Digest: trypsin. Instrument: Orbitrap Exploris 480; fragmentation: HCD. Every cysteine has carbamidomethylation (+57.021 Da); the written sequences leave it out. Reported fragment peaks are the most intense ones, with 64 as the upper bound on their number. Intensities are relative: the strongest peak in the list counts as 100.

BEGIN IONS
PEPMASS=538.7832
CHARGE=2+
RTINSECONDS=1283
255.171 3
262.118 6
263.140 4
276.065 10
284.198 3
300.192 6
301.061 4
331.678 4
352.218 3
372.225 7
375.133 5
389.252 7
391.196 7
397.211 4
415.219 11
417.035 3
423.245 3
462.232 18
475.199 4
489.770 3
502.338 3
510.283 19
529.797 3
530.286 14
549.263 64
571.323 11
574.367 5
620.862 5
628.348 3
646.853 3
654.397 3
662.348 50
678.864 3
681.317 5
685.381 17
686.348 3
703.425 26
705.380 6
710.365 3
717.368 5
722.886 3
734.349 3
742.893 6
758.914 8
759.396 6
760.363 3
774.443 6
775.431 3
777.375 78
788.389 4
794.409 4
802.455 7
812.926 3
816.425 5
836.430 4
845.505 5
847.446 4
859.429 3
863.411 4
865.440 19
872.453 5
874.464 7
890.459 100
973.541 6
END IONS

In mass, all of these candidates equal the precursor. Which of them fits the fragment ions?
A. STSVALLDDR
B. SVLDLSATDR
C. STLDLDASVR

Pick B, SVLDLSATDR. Count the b and y ions that match: 0 for A, 9 for B and 1 for C.

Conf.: 0.99
Peaks accounted for:
ion	m/z
b3	300.19
y6(2+)	331.68
y3	391.20
b4-H2O	397.21
b4	415.22
y4	462.23
y5	549.26
y6	662.35
y7	777.38
y8-H2O	872.45
y8	890.46